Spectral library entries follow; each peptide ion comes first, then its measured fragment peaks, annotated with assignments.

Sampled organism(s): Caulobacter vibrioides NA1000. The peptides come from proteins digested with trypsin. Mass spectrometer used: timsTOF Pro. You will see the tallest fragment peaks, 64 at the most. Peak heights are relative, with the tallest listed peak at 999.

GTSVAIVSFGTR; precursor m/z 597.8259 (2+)
#1 210.0850 / 59
#2 228.0960 / 64 <b3-H2O>
#3 244.1260 / 57
#4 246.1044 / 75 <b3>
#5 281.1571 / 89
#6 283.1520 / 80
#7 299.1624 / 70
#8 299.1788 / 51
#9 301.1129 / 53
#10 301.1486 / 62
#11 307.1717 / 58
#12 310.1540 / 61
#13 315.1631 / 86
#14 317.1425 / 73
#15 325.1732 / 67 <y6-NH3++>
#16 327.1579 / 60
#17 328.1640 / 94
#18 333.1881 / 146 <y3>
#19 359.1850 / 68
#20 370.2346 / 73
#21 371.2238 / 114
#22 397.2422 / 61
#23 398.2011 / 291 <b5-H2O>
#24 408.2180 / 51
#25 416.2160 / 130 <b5>
#26 424.2183 / 67
#27 425.2756 / 62
#28 426.2395 / 57
#29 427.2765 / 80
#30 430.2209 / 52
#31 434.2174 / 56
#32 446.1742 / 72
#33 467.2590 / 77
#34 480.2463 / 116
#35 483.1927 / 68
#36 486.7567 / 73
#37 487.7633 / 86
#38 501.2971 / 67
#39 507.2982 / 62
#40 511.2885 / 283 <b6-H2O>
#41 521.2019 / 72
#42 529.2931 / 57 <b6>
#43 549.2837 / 60 <y5-H2O>
#44 550.2713 / 57 <y5-NH3>
#45 556.8022 / 78
#46 566.6597 / 148
#47 567.2875 / 690 <y5>
#48 570.3198 / 57
#49 588.8273 / 67 <prec-H2O++>
#50 590.2845 / 70
#51 600.3723 / 54
#52 612.3625 / 65
#53 656.3221 / 88
#54 665.8737 / 57
#55 666.3549 / 999 <y6>
#56 779.4204 / 156
#57 779.4417 / 777 <y7>
#58 780.4798 / 77
#59 811.4987 / 59
#60 850.4783 / 825 <y8>
#61 949.5273 / 73
#62 949.5612 / 92 <y9>
#63 1037.5801 / 89
#64 1038.5974 / 67
Probability correct: 0.99

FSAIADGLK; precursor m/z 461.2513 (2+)
#1 217.1320 / 33
#2 218.1482 / 31
#3 220.6014 / 46
#4 246.1213 / 74
#5 246.1317 / 30
#6 261.1582 / 38
#7 269.1565 / 43
#8 269.6633 / 50
#9 270.1769 / 228
#10 270.1862 / 39
#11 270.6628 / 58
#12 272.1680 / 66
#13 274.1239 / 51
#14 278.1489 / 31 <a3>
#15 287.1361 / 33
#16 288.1298 / 49 <b3-H2O>
#17 305.6223 / 38
#18 312.6158 / 35
#19 338.7964 / 30
#20 355.1659 / 33
#21 355.2656 / 42
#22 357.1715 / 49
#23 357.1827 / 51
#24 375.1840 / 39
#25 385.1750 / 42
#26 401.7661 / 45
#27 403.1692 / 35
#28 406.7573 / 49
#29 416.6887 / 34
#30 428.2152 / 107
#31 432.2496 / 85 <y4>
#32 436.6991 / 31
#33 439.1944 / 33
#34 440.2624 / 175
#35 452.7069 / 36
#36 457.2566 / 31
#37 471.2656 / 32
#38 478.2731 / 37
#39 485.2661 / 33 <y5-H2O>
#40 487.2669 / 49
#41 503.2405 / 44
#42 503.2788 / 406 <y5>
#43 514.2825 / 45
#44 520.2857 / 49
#45 521.2825 / 49
#46 531.2931 / 33
#47 537.3141 / 999
#48 554.2209 / 59
#49 576.3111 / 66
#50 612.3234 / 35
#51 616.3640 / 366 <y6>
#52 616.7631 / 35
#53 652.4056 / 131
#54 674.3754 / 33
#55 677.3022 / 41
#56 687.3992 / 397 <y7>
#57 707.4144 / 313
#58 714.3408 / 32
#59 756.4253 / 45 <y8-H2O>
#60 762.3577 / 33
#61 774.4352 / 663 <y8>
#62 807.4370 / 49
#63 807.4869 / 124
#64 811.3770 / 38
Probability correct: 0.99

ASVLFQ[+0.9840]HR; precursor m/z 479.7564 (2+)
#1 233.1604 / 51
#2 251.1009 / 105
#3 258.1396 / 34
#4 262.1392 / 60
#5 272.1602 / 53
#6 275.1753 / 34
#7 277.1331 / 31
#8 282.1776 / 38
#9 285.6408 / 34
#10 312.1848 / 34
#11 315.6806 / 55
#12 329.6861 / 55
#13 351.1931 / 62 <y5++>
#14 356.8181 / 36
#15 363.1965 / 60
#16 371.2309 / 44 <b4>
#17 372.2269 / 31
#18 373.1531 / 33
#19 385.7191 / 33
#20 387.2008 / 57
#21 401.2256 / 52
#22 402.1746 / 38
#23 402.2255 / 120
#24 403.2105 / 39
#25 403.2504 / 70
#26 413.6622 / 38
#27 415.2031 / 38
#28 432.1872 / 63
#29 435.2707 / 35
#30 441.2164 / 65 <y3>
#31 442.1595 / 34
#32 442.2231 / 102
#33 449.1996 / 32
#34 462.2332 / 39
#35 463.2491 / 49
#36 471.2505 / 84 <prec-NH3++>
#37 474.2506 / 36
#38 482.2395 / 46
#39 490.3057 / 38
#40 493.2448 / 32
#41 500.2716 / 34
#42 505.3279 / 43
#43 546.3002 / 32
#44 557.2693 / 40
#45 570.2744 / 42
#46 571.2543 / 44 <y4-NH3>
#47 571.2883 / 40
#48 588.2861 / 999 <y4>
#49 588.3115 / 105
#50 679.3839 / 99
#51 681.3015 / 31
#52 683.3512 / 68
#53 684.3394 / 44 <y5-NH3>
#54 699.3702 / 36
#55 701.3681 / 672 <y5>
#56 702.4221 / 31
#57 744.3860 / 32
#58 758.4060 / 34
#59 786.4078 / 32
#60 795.4054 / 92
#61 800.4423 / 115 <y6>
#62 800.4758 / 32
#63 874.4370 / 31
#64 887.4840 / 119 <y7>
Probability correct: 0.98

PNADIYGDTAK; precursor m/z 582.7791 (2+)
#1 295.1035 / 32
#2 299.0638 / 26
#3 300.1355 / 26
#4 304.6763 / 30
#5 359.1730 / 29
#6 359.2000 / 35
#7 371.6497 / 36
#8 375.1870 / 27
#9 381.1469 / 37 <b4-NH3>
#10 382.1430 / 50
#11 383.0429 / 27
#12 398.1636 / 52 <b4>
#13 398.6416 / 29
#14 411.6891 / 35
#15 413.1931 / 67
#16 423.7124 / 282
#17 434.2219 / 36 <y4>
#18 438.7398 / 30
#19 455.0752 / 28
#20 464.2312 / 36
#21 465.7131 / 26
#22 478.1545 / 50
#23 481.2038 / 39
#24 483.2678 / 85
#25 485.0987 / 26
#26 491.2369 / 53
#27 491.2547 / 28 <y5>
#28 492.1342 / 26
#29 500.3535 / 88
#30 507.6906 / 35
#31 510.1698 / 26
#32 522.2500 / 71
#33 530.1840 / 346
#34 531.6782 / 54
#35 539.3018 / 27
#36 539.7505 / 27
#37 543.1310 / 30
#38 608.3483 / 177
#39 610.3393 / 29
#40 632.2870 / 26
#41 654.3047 / 221 <y6>
#42 657.1746 / 120
#43 658.2817 / 38
#44 659.1721 / 53
#45 743.3978 / 100
#46 767.3968 / 119 <y7>
#47 814.2839 / 119
#48 814.2969 / 38
#49 825.3744 / 26
#50 837.4550 / 170
#51 846.3647 / 36 <b8>
#52 846.4056 / 26
#53 882.3969 / 36
#54 882.4153 / 35 <y8>
#55 900.4083 / 66
#56 939.5266 / 90
#57 944.3492 / 67
#58 953.4576 / 149 <y9>
#59 972.4374 / 41
#60 1041.3488 / 210
#61 1067.5009 / 122 <y10>
#62 1129.5969 / 33
#63 1147.5214 / 172
#64 1164.5498 / 999 <prec>
Probability correct: 0.99